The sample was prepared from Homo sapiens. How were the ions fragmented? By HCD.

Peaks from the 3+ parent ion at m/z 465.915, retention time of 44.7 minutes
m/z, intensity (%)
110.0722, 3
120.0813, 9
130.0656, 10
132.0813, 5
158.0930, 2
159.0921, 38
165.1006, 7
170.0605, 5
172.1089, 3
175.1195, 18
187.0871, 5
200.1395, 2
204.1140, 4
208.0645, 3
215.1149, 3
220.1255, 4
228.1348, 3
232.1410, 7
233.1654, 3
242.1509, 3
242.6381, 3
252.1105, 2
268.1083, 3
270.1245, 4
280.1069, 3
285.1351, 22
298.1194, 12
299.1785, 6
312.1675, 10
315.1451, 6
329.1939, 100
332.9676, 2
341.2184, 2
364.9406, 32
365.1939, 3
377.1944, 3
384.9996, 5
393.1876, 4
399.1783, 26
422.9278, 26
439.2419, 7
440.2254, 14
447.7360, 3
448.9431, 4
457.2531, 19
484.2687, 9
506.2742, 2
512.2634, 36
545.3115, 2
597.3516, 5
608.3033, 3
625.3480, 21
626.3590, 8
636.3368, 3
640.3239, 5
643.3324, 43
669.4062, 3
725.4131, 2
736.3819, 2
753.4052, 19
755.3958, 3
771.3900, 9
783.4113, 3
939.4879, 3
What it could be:
  FHNILQWQPGR - confident
Taxon: Homo sapiens; Neutral mass: 1394.723 Da
Assignments: 110.0722 H immonium, 120.0813 F immonium, 158.0930 y1-NH3, 159.0921 W immonium, 165.1006 y3 2+, 175.1195 y1, 200.1395 NI-CO internal, 215.1149 y2-NH3, 228.1348 NI internal, 232.1410 y2, 242.1509 LQ internal, 252.1105 HN internal, 285.1351 b2, 312.1675 y3-NH3, 315.1451 QW internal, 329.1939 y3, 341.2184 NIL internal, 365.1939 HNI internal, 399.1783 b3, 439.2419 y4-H2O, 440.2254 y4-NH3, 457.2531 y4, 484.2687 a4, 512.2634 b4, 597.3516 a5, 625.3480 b5, 643.3324 y5, 725.4131 a6, 736.3819 b6-NH3, 753.4052 b6, 771.3900 y6, 939.4879 b7